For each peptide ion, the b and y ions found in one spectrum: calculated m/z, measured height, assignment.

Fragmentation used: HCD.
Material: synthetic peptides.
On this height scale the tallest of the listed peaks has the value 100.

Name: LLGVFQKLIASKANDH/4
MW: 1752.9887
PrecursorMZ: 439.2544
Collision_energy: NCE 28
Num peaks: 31
156.077 12 y(1)
227.175 12 b(2)
228.596 1 y(4) 2+
271.104 2 y(2)
284.197 1 b(3)
292.643 2 y(5) 2+
336.159 7 y(6) 2+
371.678 7 y(7) 2+
385.147 4 y(3)
393.747 2 b(7) 2+
428.220 4 y(8) 2+
456.184 13 y(4)
457.917 32 y(12) 3+
484.762 5 y(9) 2+
490.940 10 y(13) 3+
509.947 100 y(14) 3+
547.642 42 y(15) 3+
548.809 13 y(10) 2+
584.279 4 y(5)
612.838 8 y(11) 2+
658.392 1 b(6)
671.311 9 y(6)
686.373 35 y(12) 2+
735.907 3 y(13) 2+
742.348 13 y(7)
764.418 9 y(14) 2+
786.487 5 b(7)
855.432 5 y(8)
899.571 1 b(8)
968.516 4 y(9)
1096.611 1 y(10)

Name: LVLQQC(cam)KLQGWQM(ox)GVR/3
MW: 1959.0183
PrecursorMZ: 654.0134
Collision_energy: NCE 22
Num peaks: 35
175.119 3 y(1)
213.160 34 b(2)
303.655 2 y(5) 2+
326.244 9 b(3)
331.209 1 y(3)
396.695 2 y(6) 2+
425.205 5 y(7) 2+
435.747 2 b(7) 2+
454.302 7 b(4)
489.235 5 y(8) 2+
492.289 3 b(8) 2+
545.777 1 y(9) 2+
556.318 16 b(9) 2+
582.361 5 b(5)
584.829 3 b(10) 2+
606.303 8 y(5)
609.824 4 y(10) 2+
677.869 4 b(11) 2+
689.840 18 y(11) 2+
741.898 3 b(12) 2+
742.392 4 b(6)
753.869 35 y(12) 2+
792.382 4 y(6)
815.416 2 b(13) 2+
817.898 43 y(13) 2+
849.404 22 y(7)
870.487 2 b(7)
874.440 100 y(14) 2+
893.461 3 b(15) 2+
923.974 5 y(15) 2+
977.462 5 y(8)
983.571 3 b(8)
1090.546 1 y(9)
1111.629 2 b(9)
1168.651 1 b(10)

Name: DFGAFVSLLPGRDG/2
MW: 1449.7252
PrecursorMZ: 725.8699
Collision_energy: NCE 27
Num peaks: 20
263.103 10 b(2)
320.124 33 b(3)
347.167 1 y(3)
391.161 30 b(4)
404.189 3 y(4)
501.242 100 y(5)
530.793 1 y(10) 2+
538.230 21 b(5)
614.326 35 y(6)
637.298 14 b(6)
724.330 4 b(7)
727.410 17 y(7)
814.442 72 y(8)
837.414 5 b(8)
913.510 35 y(9)
950.498 6 b(9)
1047.551 1 b(10)
1060.579 27 y(10)
1131.616 3 y(11)
1188.637 7 y(12)

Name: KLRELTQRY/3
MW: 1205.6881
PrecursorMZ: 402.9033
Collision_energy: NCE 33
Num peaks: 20
182.081 2 y(1)
233.624 1 y(3) 2+
242.186 1 b(2)
264.169 1 b(4) 2+
284.148 1 y(4) 2+
320.711 1 b(5) 2+
338.182 2 y(2)
371.235 2 b(6) 2+
398.287 1 b(3)
435.264 1 b(7) 2+
466.241 11 y(3)
483.262 12 y(7) 2+
513.314 1 b(8) 2+
527.330 1 b(4)
539.804 100 y(8) 2+
567.289 13 y(4)
640.414 1 b(5)
680.373 3 y(5)
809.415 3 y(6)
869.520 1 b(7)

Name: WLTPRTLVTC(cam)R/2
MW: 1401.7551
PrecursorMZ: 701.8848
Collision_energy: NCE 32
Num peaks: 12
175.119 100 y(1)
300.171 65 b(2)
401.218 31 b(3)
436.197 10 y(3)
501.779 45 y(8) 2+
535.266 12 y(4)
552.303 12 y(9) 2+
648.350 19 y(5)
749.397 26 y(6)
967.572 19 b(8)
1068.620 15 b(9)
1228.651 33 b(10)

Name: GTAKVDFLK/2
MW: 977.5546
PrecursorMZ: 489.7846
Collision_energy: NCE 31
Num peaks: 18
147.113 100 y(1)
159.076 20 b(2)
230.114 1 b(3)
260.197 27 y(2)
286.656 1 b(6) 2+
358.208 6 b(4)
375.231 18 y(6) 2+
407.265 45 y(3)
410.750 34 y(7) 2+
457.277 19 b(5)
461.274 17 y(8) 2+
522.292 30 y(4)
572.304 39 b(6)
621.361 76 y(5)
719.372 43 b(7)
749.456 39 y(6)
820.493 40 y(7)
832.456 15 b(8)

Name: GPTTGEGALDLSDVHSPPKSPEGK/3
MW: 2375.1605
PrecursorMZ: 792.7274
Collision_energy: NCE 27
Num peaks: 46
147.113 5 y(1)
155.081 65 b(2)
204.134 26 y(2)
256.129 74 b(3)
333.177 2 y(3)
357.177 34 b(4)
414.198 12 b(5)
420.235 10 y(8) 2+
430.230 34 y(4)
463.751 6 y(9) 2+
517.262 23 y(5)
532.280 19 y(10) 2+
543.241 29 b(6)
581.814 31 y(11) 2+
600.262 6 b(7)
639.328 8 y(12) 2+
671.299 11 b(8)
682.844 11 y(13) 2+
725.844 11 b(15) 2+
739.386 28 y(14) 2+
742.409 8 y(7)
769.360 16 b(16) 2+
784.384 8 b(9)
796.899 33 y(15) 2+
839.462 78 y(8)
853.441 40 y(16) 2+
888.960 21 y(17) 2+
899.411 7 b(10)
917.471 100 y(18) 2+
926.494 33 y(9)
973.976 5 b(20) 2+
981.992 31 y(19) 2+
1010.503 97 y(20) 2+
1012.495 2 b(11)
1061.027 62 y(21) 2+
1063.553 12 y(10)
1087.024 6 b(22) 2+
1111.550 33 y(22) 2+
1162.621 6 y(11)
1214.554 7 b(13)
1277.648 3 y(12)
1313.622 3 b(14)
1364.680 5 y(13)
1477.765 2 y(14)
1537.713 2 b(16)
1592.792 2 y(15)

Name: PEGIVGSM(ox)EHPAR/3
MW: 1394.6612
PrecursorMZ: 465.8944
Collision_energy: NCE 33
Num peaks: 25
172.108 1 y(3) 2+
175.119 23 y(1)
227.103 47 b(2)
240.638 8 y(4) 2+
246.156 6 y(2)
284.124 39 b(3)
305.159 3 y(5) 2+
343.209 100 y(3)
378.677 9 y(6) 2+
397.208 19 b(4)
422.193 16 y(7) 2+
450.703 48 y(8) 2+
480.268 37 y(4)
496.277 5 b(5)
500.237 57 y(9) 2+
553.298 18 b(6)
556.779 7 y(10) 2+
585.290 17 y(11) 2+
609.310 40 y(5)
640.330 2 b(7)
649.812 11 y(12) 2+
756.346 5 y(6)
843.378 9 y(7)
900.399 45 y(8)
999.468 15 y(9)